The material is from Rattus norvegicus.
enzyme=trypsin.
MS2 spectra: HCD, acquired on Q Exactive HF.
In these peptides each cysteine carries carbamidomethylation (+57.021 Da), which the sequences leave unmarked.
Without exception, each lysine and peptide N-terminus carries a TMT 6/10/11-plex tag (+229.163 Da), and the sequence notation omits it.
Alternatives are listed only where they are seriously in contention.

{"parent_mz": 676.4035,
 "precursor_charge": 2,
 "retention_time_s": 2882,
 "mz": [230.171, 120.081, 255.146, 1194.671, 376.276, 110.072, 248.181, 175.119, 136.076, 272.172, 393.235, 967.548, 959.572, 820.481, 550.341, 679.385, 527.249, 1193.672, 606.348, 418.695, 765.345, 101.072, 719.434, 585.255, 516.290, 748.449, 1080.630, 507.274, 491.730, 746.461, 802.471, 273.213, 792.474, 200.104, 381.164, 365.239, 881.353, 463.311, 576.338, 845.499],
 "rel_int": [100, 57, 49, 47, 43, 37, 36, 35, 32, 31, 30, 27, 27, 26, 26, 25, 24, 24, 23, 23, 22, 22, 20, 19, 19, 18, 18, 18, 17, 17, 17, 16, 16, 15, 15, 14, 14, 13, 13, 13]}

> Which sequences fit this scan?
YNVITFLPR, 0.99

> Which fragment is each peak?
* 175.119 = y1
* 272.172 = y2
* 746.461 = y6
* 959.572 = y8
* 393.235 = b1
* 507.274 = b2
* 606.348 = b3
* 719.434 = b4
* 820.481 = b5
* 967.548 = b6
* 1080.630 = b7
* 255.146 = y2-NH3
* 802.471 = b5-H2O
* 365.239 = a1
* 120.081 = imm F
* 136.076 = imm Y
* 230.171 = cleaved tag

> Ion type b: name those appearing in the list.
b1, b2, b3, b4, b5, b6 and b7.

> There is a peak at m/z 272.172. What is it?
The signal at m/z 272.172 corresponds to y2, namely the last 2 residues (PR), charge 1+.

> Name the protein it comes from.
Phospholipid-transporting ATPase (Atp8a1, A6JDA0), residues 59 to 67 (not unique: other genes encoding it, 1).

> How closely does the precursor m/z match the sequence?
Calculated m/z 676.4004 implies an error of +4.6 ppm.